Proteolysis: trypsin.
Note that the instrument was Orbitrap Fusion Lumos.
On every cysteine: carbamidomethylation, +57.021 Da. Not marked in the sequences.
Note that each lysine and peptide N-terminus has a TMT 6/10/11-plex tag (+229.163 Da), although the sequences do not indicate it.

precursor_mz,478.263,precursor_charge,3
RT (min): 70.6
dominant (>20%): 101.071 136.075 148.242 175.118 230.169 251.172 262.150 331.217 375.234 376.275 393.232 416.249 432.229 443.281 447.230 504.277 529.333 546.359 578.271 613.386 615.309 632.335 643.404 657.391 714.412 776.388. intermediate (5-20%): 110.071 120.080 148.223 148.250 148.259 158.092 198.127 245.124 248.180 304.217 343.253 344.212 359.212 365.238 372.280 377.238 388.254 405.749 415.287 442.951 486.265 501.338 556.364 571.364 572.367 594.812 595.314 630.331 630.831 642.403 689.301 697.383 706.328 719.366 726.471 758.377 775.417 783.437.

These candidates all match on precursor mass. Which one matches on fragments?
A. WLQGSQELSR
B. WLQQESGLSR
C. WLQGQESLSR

A, i.e. WLQGSQELSR. Ion matches (b and y): 11 for A, 7 for B and 9 for C.

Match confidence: confident
Fragment matches: whole tag (230.17), b2 (529.33), b1 (416.25), y4 (504.28), y7 (776.39), y3 (375.23), y5 (632.34), y1 (175.12), imm. Q (101.07), y5-NH3 (615.31), b3 (657.39), b4 (714.41), y2 (262.15), y6 (719.37), a1 (388.25), a2 (501.34), y2-NH3 (245.12), y4-H2O (486.27), b4-NH3 (697.38), y1-NH3 (158.09), y7-H2O (758.38), b5-H2O (783.44)
Probable second peptide in the scan: NVIGLQMGTNR (3+, m/z 477.94): b2 (443.28), y4 (447.23), b3 (556.36), y5 (578.27), b4 (613.39), y6 (706.33), b5 (726.47)